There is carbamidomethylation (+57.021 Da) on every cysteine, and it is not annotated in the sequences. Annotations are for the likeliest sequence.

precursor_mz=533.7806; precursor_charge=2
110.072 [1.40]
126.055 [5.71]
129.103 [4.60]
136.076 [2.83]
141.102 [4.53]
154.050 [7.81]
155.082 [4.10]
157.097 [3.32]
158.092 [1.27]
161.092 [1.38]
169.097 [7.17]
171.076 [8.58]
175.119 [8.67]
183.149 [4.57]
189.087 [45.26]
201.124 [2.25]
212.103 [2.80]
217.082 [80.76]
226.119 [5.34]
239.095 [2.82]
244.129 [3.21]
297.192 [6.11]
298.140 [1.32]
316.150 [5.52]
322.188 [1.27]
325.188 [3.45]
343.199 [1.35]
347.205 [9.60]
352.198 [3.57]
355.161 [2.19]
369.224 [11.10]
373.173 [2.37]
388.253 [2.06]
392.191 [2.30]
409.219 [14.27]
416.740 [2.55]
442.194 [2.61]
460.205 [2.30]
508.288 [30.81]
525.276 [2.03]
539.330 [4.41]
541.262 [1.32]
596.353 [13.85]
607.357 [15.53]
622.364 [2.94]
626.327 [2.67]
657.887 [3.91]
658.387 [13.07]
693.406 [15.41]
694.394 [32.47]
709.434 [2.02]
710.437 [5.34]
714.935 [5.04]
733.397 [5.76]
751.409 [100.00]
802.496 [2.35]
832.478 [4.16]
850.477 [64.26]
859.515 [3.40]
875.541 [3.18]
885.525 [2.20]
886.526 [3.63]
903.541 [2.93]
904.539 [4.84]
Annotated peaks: 175.119: y1, 322.188: y2, 409.219: y3, 508.288: y4, 607.357: y5, 694.394: y6, 751.409: y7, 850.477: y8, 217.082: b2, 316.150: b3, 373.173: b4, 460.205: b5, 158.092: y1-NH3, 392.191: y3-NH3, 733.397: y7-H2O, 416.740: y8-H2O++, 298.140: b3-H2O, 355.161: b4-H2O, 442.194: b5-H2O, 541.262: b6-H2O, 189.087: a2, 129.103: int. VG-CO, 157.097: int. VG, 226.119: int. VGS-H2O, 244.129: int. VGS, 343.199: int. VGSV
Candidate sequences: {"SEVGSVVSFR": "99%"}
Mods: none; Formula: C46H75N13O16; Error: +1.1 ppm; Cleavages seen: 8 of 9; Protein match: Cleavage stimulation factor subunit 2 tau variant (CSTF2T, Q9H0L4); Precursor neutral mass: 1065.547 Da; Order not fixed by the main ion series: S1-E2

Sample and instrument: The analysed material came from Homo sapiens. These are HCD spectra.